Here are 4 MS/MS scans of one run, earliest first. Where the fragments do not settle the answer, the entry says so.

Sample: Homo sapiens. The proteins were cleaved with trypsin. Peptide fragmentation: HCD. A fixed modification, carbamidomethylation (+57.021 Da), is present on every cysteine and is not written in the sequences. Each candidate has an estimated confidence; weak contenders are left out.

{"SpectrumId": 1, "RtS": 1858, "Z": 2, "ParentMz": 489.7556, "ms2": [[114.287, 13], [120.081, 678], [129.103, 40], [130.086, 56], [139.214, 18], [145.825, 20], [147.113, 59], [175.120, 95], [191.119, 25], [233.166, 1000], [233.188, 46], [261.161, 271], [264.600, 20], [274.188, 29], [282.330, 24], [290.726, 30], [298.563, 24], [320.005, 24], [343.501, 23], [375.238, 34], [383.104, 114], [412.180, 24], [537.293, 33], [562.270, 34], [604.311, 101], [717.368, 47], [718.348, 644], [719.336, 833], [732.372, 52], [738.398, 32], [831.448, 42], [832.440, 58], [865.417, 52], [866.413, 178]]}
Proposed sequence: LFNNN[Deamidated]TVR
Estimated confidence: 55%
Also possible: LFNN[Deamidated]NTVR, 40%
Same sequence; the site is what is uncertain.
Source protein: Dual specificity protein phosphatase 21 (DUSP21, Q9H596)
Peak labels, taking the likeliest candidate: 120.081 (imm. F); 175.120 (y1); 233.166 (a2); 261.161 (b2); 274.188 (y2); 375.238 (y3); 604.311 (y5); 718.348 (y6); 865.417 (y7)

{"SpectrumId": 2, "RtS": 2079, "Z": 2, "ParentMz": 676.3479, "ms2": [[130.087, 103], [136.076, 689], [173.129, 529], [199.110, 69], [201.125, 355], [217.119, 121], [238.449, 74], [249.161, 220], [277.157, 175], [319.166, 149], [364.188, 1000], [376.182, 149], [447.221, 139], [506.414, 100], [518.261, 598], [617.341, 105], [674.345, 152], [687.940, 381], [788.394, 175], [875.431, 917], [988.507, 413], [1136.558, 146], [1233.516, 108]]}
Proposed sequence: SLYISNGVAANN[Deamidated]K
Estimated confidence: 70%
Also possible: SLYISNGVAAN[Deamidated]NK, 25%
Same sequence; the site is what is uncertain.
Source protein: Dual specificity protein phosphatase 18 (DUSP18, Q8NEJ0)
Peak labels, taking the likeliest candidate: 130.087 (y1-NH3); 136.076 (imm. Y); 173.129 (a2); 201.125 (b2); 249.161 (internal LY-CO); 277.157 (internal LY); 364.188 (b3); 376.182 (y3); 447.221 (y4); 518.261 (y5); 674.345 (y7); 788.394 (y8); 875.431 (y9); 988.507 (y10)

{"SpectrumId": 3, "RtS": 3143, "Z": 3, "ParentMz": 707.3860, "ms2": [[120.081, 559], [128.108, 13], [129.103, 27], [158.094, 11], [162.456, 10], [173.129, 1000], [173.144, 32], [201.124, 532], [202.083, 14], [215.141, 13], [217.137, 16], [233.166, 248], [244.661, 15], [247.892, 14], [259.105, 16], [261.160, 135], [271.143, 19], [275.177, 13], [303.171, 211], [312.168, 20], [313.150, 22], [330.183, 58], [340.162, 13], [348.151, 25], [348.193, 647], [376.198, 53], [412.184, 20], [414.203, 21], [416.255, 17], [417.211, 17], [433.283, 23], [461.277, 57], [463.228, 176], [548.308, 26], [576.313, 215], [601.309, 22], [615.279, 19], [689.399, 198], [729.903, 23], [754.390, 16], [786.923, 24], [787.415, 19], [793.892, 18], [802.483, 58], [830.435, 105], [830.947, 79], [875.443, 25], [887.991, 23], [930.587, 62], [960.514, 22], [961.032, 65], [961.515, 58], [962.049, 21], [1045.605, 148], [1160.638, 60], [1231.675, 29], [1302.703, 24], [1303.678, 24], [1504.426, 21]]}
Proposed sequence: SLFLSNGVAAN[Deamidated]DKLLLSSNR
Estimated confidence: 99%
Also possible: none close
Theoretical neutral mass: 2119.1273 Da | Precursor mass error: +4.2 ppm | Explained intensity: 83% | Source protein: Dual specificity protein phosphatase 21 (DUSP21, Q9H596)
Peak labels: 120.081 (imm. F); 158.094 (y1-NH3); 173.129 (a2); 201.124 (b2); 202.083 (internal SN); 233.166 (internal LF-CO); 259.105 (internal SNG); 261.160 (internal LF); 271.143 (internal NGV); 330.183 (b3-H2O); 348.193 (b3); 376.198 (y3); 433.283 (a4); 461.277 (b4); 463.228 (y4); 548.308 (b5); 576.313 (y5); 689.399 (y6); 729.903 (y14^2+); 786.923 (y15^2+); 802.483 (y7); 830.435 (y16^2+); 930.587 (y8); 960.514 (b10); 1045.605 (y9); 1160.638 (y10); 1231.675 (y11); 1302.703 (y12)

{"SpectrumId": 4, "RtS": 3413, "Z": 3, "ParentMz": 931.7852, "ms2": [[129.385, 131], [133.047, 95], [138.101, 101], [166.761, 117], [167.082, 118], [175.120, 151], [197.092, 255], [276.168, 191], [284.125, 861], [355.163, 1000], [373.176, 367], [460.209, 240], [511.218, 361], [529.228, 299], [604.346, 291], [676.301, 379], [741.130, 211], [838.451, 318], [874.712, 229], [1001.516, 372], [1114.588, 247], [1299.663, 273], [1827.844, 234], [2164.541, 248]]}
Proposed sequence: [Acetyl]-TASASSFSSSQGVQQPSIYSFSQITR
Estimated confidence: 90%
Also possible: none close
Theoretical neutral mass: 2792.3253 Da | Precursor mass error: +3.0 ppm | Explained intensity: 70% | Source protein: Dual specificity protein phosphatase 21 (DUSP21, Q9H596)
Peak labels: 175.120 (y1); 197.092 (b2-H2O); 276.168 (y2); 284.125 (b3-H2O); 355.163 (b4-H2O); 373.176 (b4); 460.209 (b5); 529.228 (b6-H2O); 604.346 (y5); 676.301 (b7-H2O); 838.451 (y7); 1001.516 (y8); 1114.588 (y9)